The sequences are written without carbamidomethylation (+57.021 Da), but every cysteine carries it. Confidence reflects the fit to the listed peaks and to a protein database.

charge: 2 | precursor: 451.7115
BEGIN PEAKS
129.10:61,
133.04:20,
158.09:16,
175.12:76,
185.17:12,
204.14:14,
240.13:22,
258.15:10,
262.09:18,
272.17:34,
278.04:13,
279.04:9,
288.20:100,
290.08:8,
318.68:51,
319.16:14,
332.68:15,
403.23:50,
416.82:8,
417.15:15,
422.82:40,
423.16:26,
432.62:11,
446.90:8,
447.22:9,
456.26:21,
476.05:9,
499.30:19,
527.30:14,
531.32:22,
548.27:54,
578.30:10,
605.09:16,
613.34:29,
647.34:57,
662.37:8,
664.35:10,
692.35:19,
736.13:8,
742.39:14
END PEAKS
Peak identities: 175.12 -> y1, 272.17 -> y2, 499.30 -> y4, 613.34 -> y5, 742.39 -> y6, 290.08 -> b2, 158.09 -> y1-NH3, 133.04 -> a1, 262.09 -> a2
First choice: CENNIPR [firm, 98%]
Chemical formula: C35H59N13O13S | Calculated monoisotopic mass: 901.4076 Da | Matched intensity: 24% | Bond coverage: 5 of 6 | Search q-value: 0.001 | Order not shown by the fragments: N4-I5

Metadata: The proteins underwent trypsin digestion. What were the spectra measured on? Q Exactive HF.